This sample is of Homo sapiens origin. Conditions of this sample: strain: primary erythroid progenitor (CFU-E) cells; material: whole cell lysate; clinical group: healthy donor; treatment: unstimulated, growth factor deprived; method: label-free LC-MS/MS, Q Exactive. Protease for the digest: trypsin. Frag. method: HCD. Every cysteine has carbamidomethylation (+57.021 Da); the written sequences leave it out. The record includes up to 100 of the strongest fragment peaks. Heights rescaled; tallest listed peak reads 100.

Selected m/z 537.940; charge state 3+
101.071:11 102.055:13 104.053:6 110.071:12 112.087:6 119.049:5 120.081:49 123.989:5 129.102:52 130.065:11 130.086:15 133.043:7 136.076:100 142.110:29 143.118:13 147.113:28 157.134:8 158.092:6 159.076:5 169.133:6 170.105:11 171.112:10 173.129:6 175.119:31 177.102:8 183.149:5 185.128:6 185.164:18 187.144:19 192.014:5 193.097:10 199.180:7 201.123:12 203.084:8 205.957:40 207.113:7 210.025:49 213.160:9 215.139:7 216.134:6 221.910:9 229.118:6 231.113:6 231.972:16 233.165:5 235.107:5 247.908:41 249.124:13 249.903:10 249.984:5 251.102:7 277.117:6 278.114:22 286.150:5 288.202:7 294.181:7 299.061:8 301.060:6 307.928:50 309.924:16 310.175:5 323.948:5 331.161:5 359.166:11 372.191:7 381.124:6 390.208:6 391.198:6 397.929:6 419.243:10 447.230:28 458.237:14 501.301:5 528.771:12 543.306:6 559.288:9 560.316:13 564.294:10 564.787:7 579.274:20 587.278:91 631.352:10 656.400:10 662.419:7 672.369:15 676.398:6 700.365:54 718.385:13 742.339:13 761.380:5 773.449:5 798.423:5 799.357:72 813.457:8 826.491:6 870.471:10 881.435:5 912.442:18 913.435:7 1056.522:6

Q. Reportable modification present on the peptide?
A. Nope.

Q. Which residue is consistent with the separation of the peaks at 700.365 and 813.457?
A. Taking the difference yields 113.092, in agreement with leucine or isoleucine (L/I), residue mass 113.084.

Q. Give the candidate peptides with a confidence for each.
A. RSDVEILGYCMLR - 99%

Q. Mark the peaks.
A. 102.055 Imm-E; 104.053 Imm-M; 112.087 Imm-R-NH3; 133.043 Imm-C(cam); 136.076 Imm-Y; 158.092 y1-NH3; 175.119 y1; 288.202 y2; 359.166 b3; 381.124 int(GYC); 419.243 y3; 458.237 b4; 579.274 y4; 587.278 b5; 672.369 a6; 700.365 b6; 742.339 y5; 799.357 y6; 813.457 b7; 870.471 b8; 912.442 y7

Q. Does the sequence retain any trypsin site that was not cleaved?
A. 1 found, after R1.